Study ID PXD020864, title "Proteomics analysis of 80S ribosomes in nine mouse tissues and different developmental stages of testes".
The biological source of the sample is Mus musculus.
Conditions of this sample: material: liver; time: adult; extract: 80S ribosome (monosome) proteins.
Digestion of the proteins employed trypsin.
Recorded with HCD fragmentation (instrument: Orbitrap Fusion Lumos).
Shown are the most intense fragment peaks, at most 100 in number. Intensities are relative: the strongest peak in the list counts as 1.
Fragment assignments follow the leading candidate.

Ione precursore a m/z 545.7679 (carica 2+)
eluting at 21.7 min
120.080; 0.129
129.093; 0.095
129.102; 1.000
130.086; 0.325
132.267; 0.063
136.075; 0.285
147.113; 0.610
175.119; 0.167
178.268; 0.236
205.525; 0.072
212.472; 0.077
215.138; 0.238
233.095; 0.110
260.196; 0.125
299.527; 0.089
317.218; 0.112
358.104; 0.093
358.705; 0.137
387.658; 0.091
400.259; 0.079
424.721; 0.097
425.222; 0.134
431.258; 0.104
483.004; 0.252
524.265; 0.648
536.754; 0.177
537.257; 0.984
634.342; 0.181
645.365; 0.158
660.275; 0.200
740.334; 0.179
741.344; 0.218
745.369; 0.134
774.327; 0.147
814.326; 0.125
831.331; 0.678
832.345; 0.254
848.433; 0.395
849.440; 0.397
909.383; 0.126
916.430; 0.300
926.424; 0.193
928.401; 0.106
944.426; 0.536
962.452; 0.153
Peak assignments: 129.102 [y1-H2O], 130.086 [y1-NH3], 147.113 [y1], 260.196 [y2], 317.218 [y3], 387.658 [b6++], 431.258 [y4], 536.754 [precursor-H2O++], 537.257 [precursor-NH3++], 660.275 [b5], 774.327 [b6], 814.326 [b7-NH3], 831.331 [b7], 916.430 [a8], 926.424 [b8-H2O], 944.426 [b8]
Sequence: (+43.01)-AMREENGLK, 70%; else something unlisted, 30%
Measured neutral mass: 1089.521 Da